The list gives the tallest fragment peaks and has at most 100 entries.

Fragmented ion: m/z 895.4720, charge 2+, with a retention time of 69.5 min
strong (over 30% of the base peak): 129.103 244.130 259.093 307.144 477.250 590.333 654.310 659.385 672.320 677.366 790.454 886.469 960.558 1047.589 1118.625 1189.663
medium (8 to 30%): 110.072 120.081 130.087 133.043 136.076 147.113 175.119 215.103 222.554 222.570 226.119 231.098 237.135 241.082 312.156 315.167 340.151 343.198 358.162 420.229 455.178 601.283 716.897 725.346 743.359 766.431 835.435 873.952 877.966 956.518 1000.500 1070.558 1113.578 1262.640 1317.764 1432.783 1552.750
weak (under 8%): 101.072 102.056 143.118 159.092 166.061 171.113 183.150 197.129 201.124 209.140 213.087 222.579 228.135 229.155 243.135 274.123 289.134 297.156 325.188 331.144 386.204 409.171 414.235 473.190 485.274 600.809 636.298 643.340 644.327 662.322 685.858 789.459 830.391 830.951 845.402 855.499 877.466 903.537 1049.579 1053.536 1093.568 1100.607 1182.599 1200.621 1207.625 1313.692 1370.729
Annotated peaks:
147.113 y1
307.144 y2
420.229 y3
477.250 y4
590.333 y5
677.366 y6
790.454 y7
903.537 y8
960.558 y9
1047.589 y10
1118.625 y11
1189.663 y12
1317.764 y13
659.385 y13^2
1432.783 y14
716.897 y14^2
766.431 y15^2
830.951 y16^2
259.093 b2
358.162 b3
473.190 b4
601.283 b5
672.320 b6
743.359 b7
830.391 b8
1000.500 b10
1113.578 b11
1200.621 b12
600.809 b12^2
1313.692 b13
1370.729 b14
685.858 b14^2
129.103 y1-H2O
130.087 y1-NH3
289.134 y2-H2O
1100.607 y11-H2O
241.082 b2-H2O
340.151 b3-H2O
455.178 b4-H2O
654.310 b6-H2O
725.346 b7-H2O
1182.599 b12-H2O
102.056 a1
231.098 a2
644.327 a6
886.469 prec-H2O^2
143.118 internal GL-CO
171.113 internal GL
201.124 internal LS
215.103 internal VD
244.130 internal DK
274.123 internal LC(cam)
315.167 internal DKA
331.144 internal GLC(cam)
343.198 internal VDK
386.204 internal DKAA
414.235 internal VDKA
133.043 Imm-C(cam)
First choice: EEVDKAASGLLSIGLC(cam)K 99%
Chemical formula: C76H132N20O27S | Error: +0.2 ppm | Share of listed intensity explained: 80% | Backbone bonds with an ion: 16 of 16 | Source protein: Medium-chain acyl-CoA ligase ACSF2, mitochondrial (ACSF2, Q96CM8) | Organism: Homo sapiens | Neutral mass: 1788.929 Da | Residues whose order the peaks leave open: none

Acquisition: Sampled organism(s): Homo sapiens. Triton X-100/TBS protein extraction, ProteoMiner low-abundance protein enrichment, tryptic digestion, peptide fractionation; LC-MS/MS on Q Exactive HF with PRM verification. Experimental condition: material: kidney tissue; method: LC-MS/MS, Q Exactive HF. Proteolysis was carried out with trypsin. The technique used to fragment the peptides was HCD.